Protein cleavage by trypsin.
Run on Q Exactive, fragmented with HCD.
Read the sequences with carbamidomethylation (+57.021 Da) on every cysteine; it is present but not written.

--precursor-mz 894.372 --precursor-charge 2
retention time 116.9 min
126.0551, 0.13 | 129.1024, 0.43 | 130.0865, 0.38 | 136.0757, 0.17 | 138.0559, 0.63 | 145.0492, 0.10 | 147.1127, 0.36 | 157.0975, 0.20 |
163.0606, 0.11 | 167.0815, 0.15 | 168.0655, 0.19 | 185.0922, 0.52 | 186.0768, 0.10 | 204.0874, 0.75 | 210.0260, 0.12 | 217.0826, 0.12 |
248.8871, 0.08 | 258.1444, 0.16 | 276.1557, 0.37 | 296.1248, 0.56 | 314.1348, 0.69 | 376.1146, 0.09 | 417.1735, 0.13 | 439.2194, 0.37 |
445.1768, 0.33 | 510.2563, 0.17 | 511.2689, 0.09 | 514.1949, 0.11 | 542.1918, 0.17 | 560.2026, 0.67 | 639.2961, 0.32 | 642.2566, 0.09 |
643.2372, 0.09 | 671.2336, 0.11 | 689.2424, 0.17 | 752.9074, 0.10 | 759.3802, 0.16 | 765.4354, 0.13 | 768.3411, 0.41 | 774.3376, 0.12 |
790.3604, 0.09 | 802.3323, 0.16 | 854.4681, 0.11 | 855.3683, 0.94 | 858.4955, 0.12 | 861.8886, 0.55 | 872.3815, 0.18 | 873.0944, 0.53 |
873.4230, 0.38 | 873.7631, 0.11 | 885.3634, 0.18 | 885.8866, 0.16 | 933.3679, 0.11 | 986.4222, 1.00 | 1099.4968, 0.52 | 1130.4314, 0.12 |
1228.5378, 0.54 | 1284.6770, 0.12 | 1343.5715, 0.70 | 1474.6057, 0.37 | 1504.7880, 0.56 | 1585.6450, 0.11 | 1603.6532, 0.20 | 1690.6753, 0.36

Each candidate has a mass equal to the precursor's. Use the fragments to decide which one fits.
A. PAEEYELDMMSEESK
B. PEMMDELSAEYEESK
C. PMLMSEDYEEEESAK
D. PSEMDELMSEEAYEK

The answer is D. Matched b and y ions per candidate: 2 for A, 4 for B, 2 for C and 21 for D.

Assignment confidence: 99%
Annotation: 129.1024 y_1-H2O | 130.0865 y_1-NH3 | 136.0757 immonium Y | 147.1127 y_1 | 157.0975 a_2 | 167.0815 b_2-H2O | 185.0922 b_2 | 217.0826 int SE | 258.1444 y_2-H2O | 276.1557 y_2 | 296.1248 b_3-H2O | 314.1348 b_3 | 376.1146 int EMD | 439.2194 y_3 | 445.1768 b_4 | 510.2563 y_4 | 542.1918 b_5-H2O | 560.2026 b_5 | 639.2961 y_5 | 671.2336 b_6-H2O | 689.2424 b_6 | 768.3411 y_6 | 774.3376 a_7 | 802.3323 b_7 | 855.3683 y_7 | 885.3634 precursor-H2O++ | 933.3679 b_8 | 986.4222 y_8 | 1099.4968 y_9 | 1228.5378 y_10 | 1343.5715 y_11 | 1474.6057 y_12 | 1585.6450 y_13-H2O | 1603.6532 y_13 | 1690.6753 y_14